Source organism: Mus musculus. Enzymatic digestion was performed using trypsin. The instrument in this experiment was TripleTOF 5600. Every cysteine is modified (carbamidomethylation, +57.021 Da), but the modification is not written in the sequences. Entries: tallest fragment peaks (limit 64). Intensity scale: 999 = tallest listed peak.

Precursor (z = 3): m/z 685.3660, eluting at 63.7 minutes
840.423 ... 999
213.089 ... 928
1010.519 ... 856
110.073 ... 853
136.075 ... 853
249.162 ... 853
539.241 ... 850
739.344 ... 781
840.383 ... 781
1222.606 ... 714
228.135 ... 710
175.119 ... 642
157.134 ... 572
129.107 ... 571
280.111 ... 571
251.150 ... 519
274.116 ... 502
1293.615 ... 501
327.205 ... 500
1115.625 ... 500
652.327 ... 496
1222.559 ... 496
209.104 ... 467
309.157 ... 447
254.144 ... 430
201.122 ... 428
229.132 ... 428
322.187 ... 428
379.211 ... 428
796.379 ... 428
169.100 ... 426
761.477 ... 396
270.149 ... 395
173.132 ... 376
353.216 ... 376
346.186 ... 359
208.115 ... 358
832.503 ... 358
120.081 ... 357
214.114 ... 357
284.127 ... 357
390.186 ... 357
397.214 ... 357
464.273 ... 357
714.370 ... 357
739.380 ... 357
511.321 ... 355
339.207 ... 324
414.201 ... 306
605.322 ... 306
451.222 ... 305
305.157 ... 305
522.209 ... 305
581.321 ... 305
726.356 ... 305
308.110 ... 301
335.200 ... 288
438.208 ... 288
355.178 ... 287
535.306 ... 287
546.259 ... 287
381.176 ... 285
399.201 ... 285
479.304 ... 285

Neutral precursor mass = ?
The neutral mass is 2053.076 Da, from (m/z − 1.00728) × 3.

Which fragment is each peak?
imm. H at 110.073; imm. F at 120.081; a2 at 157.134; y1 at 175.119; internal-APD at 284.127; internal-IHA at 322.187; internal-LNV at 327.205; y3 at 379.211; b5 at 511.321; y4-NH3 at 522.209; y4 at 539.241; y5 at 652.327; y6 at 739.344; b7 at 761.477; b8 at 832.503; y9 at 1010.519; b11 at 1115.625; y11 at 1222.606; y12 at 1293.615

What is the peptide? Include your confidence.
ALLNVIHAPDAVTSLCFGR
Confidence: 99%

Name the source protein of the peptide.
BBSome complex member BBS1 (Bbs1, Q3V3N7), residues 362 to 380.

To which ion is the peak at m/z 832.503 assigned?
It is b8 at m/z 832.503: the first 8 residues (ALLNVIHA), charge 1+.

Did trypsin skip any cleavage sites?
No missed cleavages.

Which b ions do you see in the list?
b5, b7, b8 and b11.